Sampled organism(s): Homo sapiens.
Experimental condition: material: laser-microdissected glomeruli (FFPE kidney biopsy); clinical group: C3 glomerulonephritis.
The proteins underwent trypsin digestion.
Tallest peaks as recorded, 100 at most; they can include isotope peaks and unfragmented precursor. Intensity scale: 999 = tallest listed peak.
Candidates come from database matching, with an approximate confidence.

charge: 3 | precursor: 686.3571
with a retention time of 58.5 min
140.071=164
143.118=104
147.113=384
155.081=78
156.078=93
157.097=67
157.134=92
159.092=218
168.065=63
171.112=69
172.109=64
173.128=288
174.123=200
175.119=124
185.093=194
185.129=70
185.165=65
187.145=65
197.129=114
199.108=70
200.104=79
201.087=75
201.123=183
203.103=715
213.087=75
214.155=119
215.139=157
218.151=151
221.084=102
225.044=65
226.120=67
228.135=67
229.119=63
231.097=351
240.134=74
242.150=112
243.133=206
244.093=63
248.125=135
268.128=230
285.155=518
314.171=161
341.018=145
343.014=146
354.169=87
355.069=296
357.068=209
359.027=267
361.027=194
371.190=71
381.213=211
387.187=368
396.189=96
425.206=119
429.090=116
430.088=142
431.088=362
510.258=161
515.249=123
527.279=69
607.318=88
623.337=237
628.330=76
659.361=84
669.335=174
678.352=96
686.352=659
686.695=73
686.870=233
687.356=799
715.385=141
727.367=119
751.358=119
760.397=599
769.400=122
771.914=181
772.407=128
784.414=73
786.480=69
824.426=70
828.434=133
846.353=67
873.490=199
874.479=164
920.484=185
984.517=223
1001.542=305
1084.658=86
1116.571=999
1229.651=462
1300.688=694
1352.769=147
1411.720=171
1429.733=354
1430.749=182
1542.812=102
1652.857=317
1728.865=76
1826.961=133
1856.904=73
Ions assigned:
y(1)	147.113
y(2)	218.151
y(3)	381.213
y(4)	510.258
y(5)	623.337
y(6)	760.397
y(7)	873.490
y(8)	1001.542
y(9)	1116.571
y(10)	1229.651
y(11)	1300.688
y(12)	1429.733
y(13)	1542.812
y(13)++	771.914
y(15)	1826.961
b(2)	231.097
b(3)	387.187
b(4)	515.249
b(5)	628.330
y(2)-NH3	201.123
y(8)-NH3	984.517
y(12)-H2O	1411.720
y(14)-H2O	1652.857
b(2)-H2O	213.087
b(3)-H2O++	185.093
a(2)	203.103
precursor+++	686.352
internal AI-CO	157.134
internal AI	185.129
internal EA	201.087
internal QL-CO	214.155
internal LE-CO	215.139
internal ID	229.119
internal QL	242.150
internal LE	243.133
internal DQ	244.093
internal K[+27.9949]Q	285.155
internal LEA	314.171
internal QLE	371.190
internal EK[+27.9949]QL	527.279
Possible peptides:
1) TEK[+27.9949]QLEAIDQLHLEYAK, 0.90
Mods: formylation on K3
Molecular formula: C91H145N23O31
Calculated monoisotopic mass: 2056.0477 Da
Precursor error: +0.9 ppm
Cleavages seen: 15 of 16
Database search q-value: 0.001
Protein match: Alpha-actinin-4 (ACTN4, O43707)
Precursor neutral mass: 2056.049 Da
Order not fixed by the main ion series: T1-E2